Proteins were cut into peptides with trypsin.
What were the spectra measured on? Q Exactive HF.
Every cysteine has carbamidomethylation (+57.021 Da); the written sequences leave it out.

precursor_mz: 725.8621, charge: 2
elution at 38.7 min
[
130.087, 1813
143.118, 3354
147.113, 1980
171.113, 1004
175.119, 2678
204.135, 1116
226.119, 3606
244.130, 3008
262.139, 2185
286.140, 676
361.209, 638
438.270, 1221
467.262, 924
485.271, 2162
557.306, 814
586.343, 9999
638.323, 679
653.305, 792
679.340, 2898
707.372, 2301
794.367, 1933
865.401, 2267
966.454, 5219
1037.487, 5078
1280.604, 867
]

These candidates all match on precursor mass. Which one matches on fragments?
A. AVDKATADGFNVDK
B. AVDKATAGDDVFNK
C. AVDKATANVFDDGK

A; AVDKATADGFNVDK. Matched b and y ions: 12 for A, 9 for B and 10 for C.

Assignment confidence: near certain
Peak annotations: [(147.113, "y1+ +K"), (262.139, "y2+ +D"), (361.209, "y3+ +V"), (679.340, "y6+ +GFN"), (794.367, "y7+ +D"), (865.401, "y8+ +A"), (966.454, "y9+ +T"), (1037.487, "y10+ +A"), (1280.604, "y12+ +DK"), (171.113, "b2+ +AV"), (286.140, "b3+ +D"), (485.271, "b5+ +KA"), (130.087, "y1-NH3+"), (244.130, "y2-H2O+"), (467.262, "b5-H2O+"), (143.118, "a2+")]